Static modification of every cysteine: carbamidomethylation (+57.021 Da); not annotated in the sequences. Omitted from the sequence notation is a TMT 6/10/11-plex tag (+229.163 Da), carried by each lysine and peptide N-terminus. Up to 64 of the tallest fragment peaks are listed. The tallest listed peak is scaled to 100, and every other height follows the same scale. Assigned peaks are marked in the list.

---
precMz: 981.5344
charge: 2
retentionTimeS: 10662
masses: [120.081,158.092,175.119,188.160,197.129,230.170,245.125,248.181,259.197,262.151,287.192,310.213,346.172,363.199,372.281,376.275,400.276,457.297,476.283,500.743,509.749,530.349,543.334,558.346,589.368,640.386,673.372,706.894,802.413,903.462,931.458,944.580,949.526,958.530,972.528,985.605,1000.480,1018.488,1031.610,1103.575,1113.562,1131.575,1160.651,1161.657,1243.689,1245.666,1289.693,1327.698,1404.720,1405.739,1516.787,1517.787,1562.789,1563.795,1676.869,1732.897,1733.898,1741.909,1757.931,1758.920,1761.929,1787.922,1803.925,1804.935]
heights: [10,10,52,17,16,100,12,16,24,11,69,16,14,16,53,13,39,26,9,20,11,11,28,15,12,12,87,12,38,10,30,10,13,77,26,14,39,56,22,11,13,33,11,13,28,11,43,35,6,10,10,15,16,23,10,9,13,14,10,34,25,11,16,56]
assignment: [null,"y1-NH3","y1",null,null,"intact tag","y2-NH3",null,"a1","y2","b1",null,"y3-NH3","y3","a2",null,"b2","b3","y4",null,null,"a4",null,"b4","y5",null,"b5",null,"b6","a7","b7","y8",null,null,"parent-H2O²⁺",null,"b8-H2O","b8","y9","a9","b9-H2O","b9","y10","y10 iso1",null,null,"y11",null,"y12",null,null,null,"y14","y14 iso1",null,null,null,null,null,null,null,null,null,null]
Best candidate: GLGTDEESILT(fo)LLTSR, probability 0.85
Chemical formula: C81[13C]4H145N20[15N]O31 | Calculated monoisotopic mass: 1961.0520 Da | Precursor mass error: +1.1 ppm | Share of listed intensity explained: 62% | Source protein: Annexin A5 (ANXA5, P08758) | Position in protein: 30-45 | Measured neutral mass: 1961.054 Da | Stretches of unproven order: L10-T11

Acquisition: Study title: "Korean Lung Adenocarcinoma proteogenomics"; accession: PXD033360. Organism of origin: Homo sapiens. Sample conditions: material: lung tissue; clinical group: never-smoker lung adenocarcinoma without EGFR or ALK alteration; extract: tryptic peptides, high-pH reversed-phase fraction, global proteome; fraction: 20. Enzymatic digestion was performed using trypsin. Data were collected with HCD fragmentation on Q Exactive.